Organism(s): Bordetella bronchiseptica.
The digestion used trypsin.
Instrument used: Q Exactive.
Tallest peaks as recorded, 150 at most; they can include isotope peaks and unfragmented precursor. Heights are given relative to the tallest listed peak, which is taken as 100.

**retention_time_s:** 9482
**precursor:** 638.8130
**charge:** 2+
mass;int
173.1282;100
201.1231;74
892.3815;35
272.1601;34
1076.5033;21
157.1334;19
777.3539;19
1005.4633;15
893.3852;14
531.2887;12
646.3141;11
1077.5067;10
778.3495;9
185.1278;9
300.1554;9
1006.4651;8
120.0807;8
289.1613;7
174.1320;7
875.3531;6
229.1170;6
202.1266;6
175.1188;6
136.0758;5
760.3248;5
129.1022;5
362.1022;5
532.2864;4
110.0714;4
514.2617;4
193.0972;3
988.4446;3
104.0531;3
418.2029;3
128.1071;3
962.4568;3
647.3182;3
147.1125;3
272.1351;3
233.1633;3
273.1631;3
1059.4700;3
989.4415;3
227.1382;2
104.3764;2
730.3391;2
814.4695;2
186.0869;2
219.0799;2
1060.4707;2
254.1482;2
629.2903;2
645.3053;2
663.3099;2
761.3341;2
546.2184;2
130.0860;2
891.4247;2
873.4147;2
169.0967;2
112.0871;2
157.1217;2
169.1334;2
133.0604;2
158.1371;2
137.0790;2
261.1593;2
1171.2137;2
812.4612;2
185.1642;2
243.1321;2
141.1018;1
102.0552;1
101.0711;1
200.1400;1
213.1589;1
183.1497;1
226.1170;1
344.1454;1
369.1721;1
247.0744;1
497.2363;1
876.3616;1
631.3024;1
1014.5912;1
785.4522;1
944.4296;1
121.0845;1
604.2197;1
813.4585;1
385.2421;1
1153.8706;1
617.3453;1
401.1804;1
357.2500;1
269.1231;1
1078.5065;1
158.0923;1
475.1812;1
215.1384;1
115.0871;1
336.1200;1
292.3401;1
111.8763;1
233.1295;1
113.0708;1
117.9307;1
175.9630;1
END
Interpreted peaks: 173.1282 -> a2; 201.1231 -> b2; 892.3815 -> y7; 272.1601 -> b3; 1076.5033 -> y9; 157.1334 -> internal-LA-CO; 777.3539 -> y6; 1005.4633 -> y8; 893.3852 -> y7 isotope; 531.2887 -> y4; 646.3141 -> y5; 1077.5067 -> y9 isotope; 185.1278 -> internal-LA; 300.1554 -> internal-ALD; 1006.4651 -> y8 isotope; 289.1613 -> y2; 174.1320 -> a2 isotope; 875.3531 -> y7-NH3; 229.1170 -> internal-LD; 202.1266 -> b2 isotope; 760.3248 -> y6-NH3; 362.1022 -> internal-DMD; 514.2617 -> y4-NH3; 988.4446 -> y8-NH3; 104.0531 -> imm(M); 418.2029 -> y3; 647.3182 -> y5 isotope; 272.1351 -> y2-NH3; 273.1631 -> b3 isotope; 1059.4700 -> y9-NH3; 989.4415 -> y8-NH3 isotope; 219.0799 -> internal-DM-CO; 1060.4707 -> y9-NH3 isotope; 254.1482 -> b3-H2O; 629.2903 -> y5-NH3; 761.3341 -> y6-NH3 isotope; 112.0871 -> imm(R-NH3); 133.0604 -> y1; 158.1371 -> internal-LA-CO isotope; 243.1321 -> internal-LE; 102.0552 -> imm(E); 247.0744 -> internal-DM; 876.3616 -> y7-NH3 isotope; 385.2421 -> b4; 401.1804 -> y3-NH3; 357.2500 -> a4; 1078.5065 -> y9 2nd isotope; 475.1812 -> internal-LDMD; 215.1384 -> internal-LE-CO
Peptide call: SLALDMDLERN - 0.99
PTMs: none
Calculated monoisotopic mass: 1275.6129 Da
Mass error: -1.1 ppm
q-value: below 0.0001
Protein: DNA-directed RNA polymerase subunit beta (rpoB, Q7WRD9)
Residues: 1360-1370
Observed mass: 1275.611 Da